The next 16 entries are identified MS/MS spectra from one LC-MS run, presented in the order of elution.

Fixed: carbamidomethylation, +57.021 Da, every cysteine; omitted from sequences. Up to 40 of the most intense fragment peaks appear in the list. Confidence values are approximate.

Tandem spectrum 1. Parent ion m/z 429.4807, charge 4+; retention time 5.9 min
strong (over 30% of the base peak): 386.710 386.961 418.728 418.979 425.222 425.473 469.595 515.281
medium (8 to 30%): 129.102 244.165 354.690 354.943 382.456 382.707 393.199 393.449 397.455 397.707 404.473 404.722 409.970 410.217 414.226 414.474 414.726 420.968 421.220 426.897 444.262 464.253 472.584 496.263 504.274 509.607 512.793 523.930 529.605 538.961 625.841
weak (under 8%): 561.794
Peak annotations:
- 444.262: y8 2+
- 512.793: y9 2+ +H
- 625.841: y11 2+ +PE
- 469.595: y12 3+ +R
- 515.281: y13 3+ +H
- 538.961: y14 3+ +A
- 404.473: y14 4+
- 129.102: y1-H2O
- 504.274: y9-NH3 2+
- 425.222: precursor-NH3 4+
- 404.722: y14 4+ isotope
- 425.473: precursor-NH3 4+ isotope
Call: [+43.0058]-GAHRPEHASGRRNVK (90%)
Precursor error: +3.1 ppm

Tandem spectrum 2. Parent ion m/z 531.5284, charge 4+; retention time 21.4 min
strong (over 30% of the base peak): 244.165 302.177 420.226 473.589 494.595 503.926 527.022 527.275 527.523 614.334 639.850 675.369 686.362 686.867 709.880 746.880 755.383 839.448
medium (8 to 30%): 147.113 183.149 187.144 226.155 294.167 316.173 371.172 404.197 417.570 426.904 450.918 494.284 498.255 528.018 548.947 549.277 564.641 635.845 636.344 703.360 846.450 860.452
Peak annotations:
- 147.113: y1 +K
- 244.165: y2 +P
- 404.197: y3 +C
- 614.334: y5 +PL
- 703.360: y12 2+
- 746.880: y13 2+ +S
- 498.255: y13 3+
- 294.167: b2 +HR
- 494.284: b4 +LS
- 316.173: b5 2+ +H
- 639.850: b11 2+
- 426.904: b11 3+
- 675.369: b12 2+ +A
- 755.383: b13 2+ +C
- 503.926: b13 3+
- 860.452: b15 2+ +PL
- 226.155: y2-H2O
- 527.022: precursor-H2O 4+
- 527.275: precursor-NH3 4+
- 371.172: CPL internal
- 527.523: precursor-NH3 4+ isotope
Call: HRLSHSGLRPHACPLCPK (99%)
Precursor error: +2.6 ppm

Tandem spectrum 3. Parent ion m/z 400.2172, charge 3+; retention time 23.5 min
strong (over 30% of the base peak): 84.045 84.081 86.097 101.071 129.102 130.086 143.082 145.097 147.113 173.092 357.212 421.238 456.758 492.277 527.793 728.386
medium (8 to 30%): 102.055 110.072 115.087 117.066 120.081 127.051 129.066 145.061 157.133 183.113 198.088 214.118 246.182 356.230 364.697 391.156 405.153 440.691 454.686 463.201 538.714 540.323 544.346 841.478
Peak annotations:
- 147.113: y1 +K
- 540.323: y4 +HQK
- 728.386: y6 +GM
- 364.697: y6 2+
- 841.478: y7 +L
- 421.238: y7 2+
- 456.758: y8 2+ +A
- 492.277: y9 2+ +A
- 527.793: y10 2+ +A
- 145.061: b1 +[+43.0058]-T
- 129.102: y1-H2O
- 130.086: y1-NH3
- 198.088: b2-H2O
- 117.066: a1
- 115.087: AA-CO internal
- 143.082: AA internal
- 214.118: AAA internal
- 84.045: immonium Q-NH3
- 84.081: immonium K-NH3
- 86.097: immonium L/I
- 101.071: immonium Q
- 110.072: immonium H
Call: [+43.0058]-TAAALGMHQKK (99%)
Precursor error: +0.8 ppm

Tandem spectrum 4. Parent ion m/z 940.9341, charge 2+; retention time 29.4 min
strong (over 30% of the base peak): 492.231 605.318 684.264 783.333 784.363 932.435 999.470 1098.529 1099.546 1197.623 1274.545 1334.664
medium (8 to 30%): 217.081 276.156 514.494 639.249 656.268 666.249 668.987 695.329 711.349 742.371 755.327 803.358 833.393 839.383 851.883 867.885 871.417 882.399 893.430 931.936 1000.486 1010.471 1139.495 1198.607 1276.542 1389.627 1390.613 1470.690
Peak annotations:
- 276.156: y2 +EK
- 492.231: y4 +SE
- 605.318: y5 +L
- 742.371: y6 +H
- 871.417: y7 +E
- 999.470: y8 +Q
- 1098.529: y9 +V
- 1197.623: y10 +V
- 1334.664: y11 +H
- 711.349: y12 2+ +S
- 217.081: b2 +SE
- 684.264: b6
- 783.333: b7 +V
- 882.399: b8 +V
- 1010.471: b9 +Q
- 1139.495: b10 +E
- 1276.542: b11 +H
- 1389.627: b12 +L
- 695.329: b12 2+
- 803.358: b14 2+ +SE
- 867.885: b15 2+ +E
- 666.249: b6-H2O
- 656.268: a6
- 755.327: a7
- 931.936: precursor-H2O 2+
- 932.435: precursor-NH3 2+
Call: SEDQSHVVQEHLSEEK (99%)
Precursor error: -0.6 ppm

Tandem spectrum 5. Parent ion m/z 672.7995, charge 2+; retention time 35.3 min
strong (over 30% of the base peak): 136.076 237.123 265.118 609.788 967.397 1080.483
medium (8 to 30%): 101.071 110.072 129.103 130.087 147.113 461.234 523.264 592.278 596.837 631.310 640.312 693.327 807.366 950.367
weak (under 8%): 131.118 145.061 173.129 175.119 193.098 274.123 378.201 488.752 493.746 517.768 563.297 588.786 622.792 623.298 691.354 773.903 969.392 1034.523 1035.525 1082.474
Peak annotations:
- 147.113: y1 +K
- 461.234: y4 +GQE
- 592.278: y5 +M
- 693.327: y6 +T
- 807.366: y7 +N
- 967.397: y8 +C
- 1080.483: y9 +L
- 265.118: b2 +TY
- 378.201: b3 +L
- 129.103: y1-H2O
- 130.087: y1-NH3
- 950.367: y8-NH3
- 237.123: a2
- 274.123: LC internal
- 101.071: immonium Q
- 136.076: immonium Y
Call: TYLCNTMGQEK (99%)
Precursor error: -0.4 ppm

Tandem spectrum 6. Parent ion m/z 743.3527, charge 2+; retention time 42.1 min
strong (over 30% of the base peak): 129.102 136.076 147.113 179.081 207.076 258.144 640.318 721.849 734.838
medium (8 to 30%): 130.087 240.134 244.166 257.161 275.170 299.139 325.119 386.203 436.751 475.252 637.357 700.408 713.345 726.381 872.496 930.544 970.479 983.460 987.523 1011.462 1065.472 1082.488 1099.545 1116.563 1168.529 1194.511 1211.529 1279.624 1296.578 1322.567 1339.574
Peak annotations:
- 147.113: y1 +K
- 275.170: y2 +Q
- 475.252: y4 +AE
- 872.496: y7 +QRL
- 436.751: y7 2+
- 987.523: y8 +D
- 1116.563: y9 +E
- 1279.624: y10 +Y
- 640.318: y10 2+
- 207.076: b1 +[+43.0058]-Y
- 1011.462: b7
- 1082.488: b8 +A
- 1211.529: b9 +E
- 129.102: y1-H2O
- 130.087: y1-NH3
- 257.161: y2-H2O
- 258.144: y2-NH3
- 386.203: y3-H2O
- 1099.545: y9-NH3
- 1065.472: b8-NH3
- 1194.511: b9-NH3
- 1322.567: b10-NH3
- 179.081: a1
- 983.460: a7
- 734.838: precursor-NH3 2+
- 136.076: immonium Y
Call: [+43.0058]-YYEDQRLAEQK (99%)
Precursor error: +0.9 ppm

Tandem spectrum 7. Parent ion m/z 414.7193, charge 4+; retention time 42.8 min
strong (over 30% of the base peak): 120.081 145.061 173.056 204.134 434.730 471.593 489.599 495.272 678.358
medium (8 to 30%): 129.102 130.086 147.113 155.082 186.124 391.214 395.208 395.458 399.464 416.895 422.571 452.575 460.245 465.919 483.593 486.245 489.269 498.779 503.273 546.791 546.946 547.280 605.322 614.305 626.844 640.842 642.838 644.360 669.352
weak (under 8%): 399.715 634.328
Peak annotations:
- 147.113: y1 +K
- 204.134: y2 +G
- 644.360: y5 +RFH
- 391.214: y6 2+ +H
- 434.730: y7 2+ +S
- 422.571: y10 3+ +RQL
- 471.593: y11 3+ +F
- 495.272: y12 3+ +A
- 173.056: b1 +[+43.0058]-E
- 129.102: y1-H2O
- 130.086: y1-NH3
- 186.124: y2-H2O
- 546.791: y9-NH3 2+
- 145.061: a1
- 503.273: AFRQ internal
- 120.081: immonium F
Call: [+43.0058]-EAFRQLSHRFHGK (99%)
Precursor error: +2.4 ppm

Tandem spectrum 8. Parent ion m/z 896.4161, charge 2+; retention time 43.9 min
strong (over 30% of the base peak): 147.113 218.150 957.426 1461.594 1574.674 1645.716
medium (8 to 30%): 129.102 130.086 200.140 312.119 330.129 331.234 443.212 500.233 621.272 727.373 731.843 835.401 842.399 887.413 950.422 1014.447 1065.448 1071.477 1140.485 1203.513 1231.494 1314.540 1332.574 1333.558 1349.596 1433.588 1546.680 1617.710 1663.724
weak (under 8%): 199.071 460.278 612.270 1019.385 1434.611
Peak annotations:
- 147.113: y1 +K
- 218.150: y2 +A
- 331.234: y3 +L
- 460.278: y4 +E
- 835.401: y8
- 950.422: y9 +D
- 1065.448: y10 +D
- 1349.596: y13 +GAR
- 731.843: y14 2+ +L
- 330.129: b3 +[+42.0106]-ASE
- 443.212: b4 +L
- 500.233: b5 +G
- 727.373: b7 +AR
- 842.399: b8 +D
- 957.426: b9 +D
- 1014.447: b10 +G
- 1071.477: b11 +G
- 1231.494: b12 +C
- 1461.594: b14 +TE
- 1574.674: b15 +L
- 1645.716: b16 +A
- 129.102: y1-H2O
- 130.086: y1-NH3
- 200.140: y2-H2O
- 312.119: b3-H2O
- 1314.540: b13-H2O
- 1203.513: a12
- 1433.588: a14
- 1546.680: a15
- 1617.710: a16
- 887.413: precursor-H2O 2+
Call: [+42.0106]-ASELGARDDGGCTELAK (99%)
Precursor error: +4.0 ppm

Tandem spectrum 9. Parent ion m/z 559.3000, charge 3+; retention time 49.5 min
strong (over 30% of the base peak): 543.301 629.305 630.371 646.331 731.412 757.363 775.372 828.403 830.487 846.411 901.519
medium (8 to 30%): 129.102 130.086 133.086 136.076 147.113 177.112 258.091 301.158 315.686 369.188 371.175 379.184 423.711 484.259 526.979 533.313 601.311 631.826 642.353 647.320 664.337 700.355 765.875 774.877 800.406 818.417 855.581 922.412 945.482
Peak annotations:
- 147.113: y1 +K
- 533.313: y4 +CIL
- 630.371: y5 +P
- 315.686: y5 2+
- 731.412: y6 +T
- 830.487: y7 +V
- 901.519: y8 +A
- 484.259: b4
- 647.320: b5 +Y
- 775.372: b6 +Q
- 846.411: b7 +A
- 423.711: b7 2+
- 945.482: b8 +V
- 129.102: y1-H2O
- 130.086: y1-NH3
- 369.188: b3-H2O
- 629.305: b5-H2O
- 757.363: b6-H2O
- 379.184: b6-H2O 2+
- 828.403: b7-H2O
- 818.417: a7
- 258.091: PC internal
- 371.175: PCI internal
- 136.076: immonium Y
Call: ETRPYQAVTPCILK (99%)
Precursor error: +1.1 ppm

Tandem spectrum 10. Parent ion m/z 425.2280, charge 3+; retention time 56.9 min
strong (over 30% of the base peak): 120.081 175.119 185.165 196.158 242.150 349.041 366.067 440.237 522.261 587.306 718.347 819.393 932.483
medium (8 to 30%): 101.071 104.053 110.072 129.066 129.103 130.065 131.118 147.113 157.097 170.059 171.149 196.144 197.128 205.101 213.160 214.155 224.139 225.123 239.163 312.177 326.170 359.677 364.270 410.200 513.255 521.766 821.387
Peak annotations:
- 175.119: y1 +R
- 312.177: y2 +H
- 440.237: y3 +Q
- 587.306: y4 +F
- 718.347: y5 +M
- 359.677: y5 2+
- 819.393: y6 +T
- 410.200: y6 2+
- 932.483: y7 +L
- 213.160: b2 +VL
- 522.261: y8-H2O 2+
- 185.165: a2
- 101.071: immonium Q
- 104.053: immonium M
- 110.072: immonium H
- 120.081: immonium F
Call: VLQ[+0.9840]LTMFQHR (95%)
Precursor error: -2.1 ppm

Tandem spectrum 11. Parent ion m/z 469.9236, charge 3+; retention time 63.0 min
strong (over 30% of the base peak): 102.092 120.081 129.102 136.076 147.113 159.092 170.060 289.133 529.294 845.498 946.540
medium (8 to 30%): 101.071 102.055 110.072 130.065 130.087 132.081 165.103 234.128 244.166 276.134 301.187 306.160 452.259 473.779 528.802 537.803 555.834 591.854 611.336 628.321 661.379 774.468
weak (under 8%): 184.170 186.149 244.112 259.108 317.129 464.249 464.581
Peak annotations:
- 147.113: y1 +K
- 661.379: y5
- 774.468: y6 +L
- 845.498: y7 +A
- 946.540: y8 +T
- 473.779: y8 2+
- 537.803: y9 2+ +Q
- 611.336: y10 2+ +F
- 129.102: y1-H2O
- 130.087: y1-NH3
- 528.802: y9-H2O 2+
- 529.294: y9-NH3 2+
- 306.160: a2
- 464.249: precursor-NH3 3+
- 276.134: FQ internal
- 101.071: immonium Q
- 120.081: immonium F
- 159.092: immonium W
- 464.581: precursor-NH3 3+ isotope
Call: WFQTALTRAWK (99%)
Precursor error: +2.2 ppm

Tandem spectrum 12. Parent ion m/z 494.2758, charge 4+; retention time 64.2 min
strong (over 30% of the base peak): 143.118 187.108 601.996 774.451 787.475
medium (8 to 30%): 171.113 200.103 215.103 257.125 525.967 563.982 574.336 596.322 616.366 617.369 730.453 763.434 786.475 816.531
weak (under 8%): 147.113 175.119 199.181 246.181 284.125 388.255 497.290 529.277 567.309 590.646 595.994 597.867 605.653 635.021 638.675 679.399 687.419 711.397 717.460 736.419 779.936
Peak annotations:
- 175.119: y1 +R
- 525.967: y13 3+
- 563.982: y14 3+ +N
- 601.996: y15 3+ +N
- 635.021: y16 3+ +V
- 171.113: b2 +AV
- 597.867: y10-NH3 2+
- 679.399: y11-NH3 2+
- 736.419: y12-NH3 2+
- 779.936: y13-NH3 2+
- 143.118: a2
Call: AVNNSNYGWRALRLLAR (90%)
Precursor error: +1.7 ppm

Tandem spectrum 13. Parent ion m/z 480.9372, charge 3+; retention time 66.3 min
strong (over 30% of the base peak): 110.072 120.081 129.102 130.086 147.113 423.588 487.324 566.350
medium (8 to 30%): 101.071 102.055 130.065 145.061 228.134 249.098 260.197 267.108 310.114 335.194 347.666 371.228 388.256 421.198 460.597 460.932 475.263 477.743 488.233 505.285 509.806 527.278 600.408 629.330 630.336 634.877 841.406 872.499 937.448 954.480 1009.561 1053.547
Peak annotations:
- 147.113: y1 +K
- 260.197: y2 +I
- 388.256: y3 +Q
- 487.324: y4 +V
- 600.408: y5 +L
- 509.806: y8 2+ +RDF
- 566.350: y9 2+ +L
- 634.877: y10 2+ +H
- 423.588: y10 3+
- 310.114: b2 +[+43.0058]-EH
- 347.666: b5 2+ +LRD
- 421.198: b6 2+ +F
- 954.480: b7 +L
- 477.743: b7 2+
- 1053.547: b8 +V
- 527.278: b8 2+
- 129.102: y1-H2O
- 130.086: y1-NH3
- 371.228: y3-NH3
- 937.448: b7-NH3
- 145.061: a1
- 475.263: precursor-NH3 3+
- 228.134: VQ internal
- 101.071: immonium Q
- 102.055: immonium E
- 110.072: immonium H
- 120.081: immonium F
Call: [+43.0058]-EHLRDFLVQIK (99%)
Precursor error: +0.9 ppm

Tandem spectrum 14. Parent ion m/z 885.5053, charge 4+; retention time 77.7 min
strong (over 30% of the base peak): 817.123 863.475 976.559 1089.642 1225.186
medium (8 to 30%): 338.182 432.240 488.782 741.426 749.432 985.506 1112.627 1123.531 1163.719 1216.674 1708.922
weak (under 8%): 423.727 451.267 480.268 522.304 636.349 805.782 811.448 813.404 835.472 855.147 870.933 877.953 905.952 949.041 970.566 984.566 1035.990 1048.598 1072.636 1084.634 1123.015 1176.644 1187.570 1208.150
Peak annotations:
- 741.426: y6
- 970.566: y8 +TK
- 949.041: y16 2+
- 984.566: y17 2+ +A
- 1048.598: y18 2+ +Q
- 1112.627: y20 2+ +GA
- 1176.644: y21 2+ +Q
- 1225.186: y22 2+ +P
- 817.123: y22 3+
- 338.182: b3 +TVH
- 451.267: b4 +L
- 522.304: b5 +A
- 636.349: b6 +N
- 749.432: b7 +L
- 863.475: b8 +N
- 432.240: b8 2+
- 976.559: b9 +L
- 488.782: b9 2+
- 1089.642: b10 +L
- 1216.674: y22-NH3 2+
- 423.727: b8-NH3 2+
- 480.268: b9-NH3 2+
Call: TVHLANLNLLPQGAQATSELRQVLTKPQQQIK with an M+1 precursor (90%)

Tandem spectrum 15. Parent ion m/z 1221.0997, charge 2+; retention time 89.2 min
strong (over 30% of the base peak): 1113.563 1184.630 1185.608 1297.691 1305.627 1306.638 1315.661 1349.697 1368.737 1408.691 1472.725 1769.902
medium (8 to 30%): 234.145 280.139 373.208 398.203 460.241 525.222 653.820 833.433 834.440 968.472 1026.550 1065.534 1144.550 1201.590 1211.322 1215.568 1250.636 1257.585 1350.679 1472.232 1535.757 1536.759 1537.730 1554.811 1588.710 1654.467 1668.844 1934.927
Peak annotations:
- 234.145: y2 +SK
- 1026.550: y10
- 1113.563: y11 +S
- 1184.630: y12 +A
- 1297.691: y13 +I
- 1368.737: y14 +A
- 1554.811: y15 +W
- 1668.844: y16 +N
- 1769.902: y17 +T
- 280.139: b2 +[+43.0058]-HV
- 525.222: b4 +MN
- 1257.585: b10
- 373.208: STAL internal
Call: [+43.0058]-HVMNFTNWAIASGSSTALLYSK (99%)
Precursor error: +0.1 ppm

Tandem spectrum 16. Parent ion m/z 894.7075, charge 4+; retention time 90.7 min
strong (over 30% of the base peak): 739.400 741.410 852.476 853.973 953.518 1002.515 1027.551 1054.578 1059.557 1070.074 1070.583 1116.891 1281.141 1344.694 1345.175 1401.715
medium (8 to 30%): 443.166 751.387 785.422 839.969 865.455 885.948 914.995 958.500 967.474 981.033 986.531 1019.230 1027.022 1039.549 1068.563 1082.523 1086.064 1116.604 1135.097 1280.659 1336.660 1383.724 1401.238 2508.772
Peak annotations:
- 739.400: y6
- 852.476: y7 +L
- 953.518: y8 +T
- 1054.578: y9 +T
- 1383.724: y12 +SEL
- 1027.551: y17 2+
- 1280.659: y21 2+
- 1344.694: y22 2+ +Q
- 1401.238: y23 2+ +I
- 1039.549: y26 3+ +ESV
- 1068.563: y27 3+ +S
Call: VQSGSESVIQEYVDLRTHYSELTTLTSQYIK with an M+1 precursor (85%); else none of these (15%)

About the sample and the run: The sample was prepared from Homo sapiens. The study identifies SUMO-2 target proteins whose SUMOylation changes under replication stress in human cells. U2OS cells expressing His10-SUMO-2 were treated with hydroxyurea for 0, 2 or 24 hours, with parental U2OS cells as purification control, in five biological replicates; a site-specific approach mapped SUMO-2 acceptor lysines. Sample details: strain: U2OS; treatment: untreated; time: 0 h; extract: His10-SUMO-2 conjugate purification (denaturing). The digest was prepared with trypsin. Fragmentation was carried out by HCD.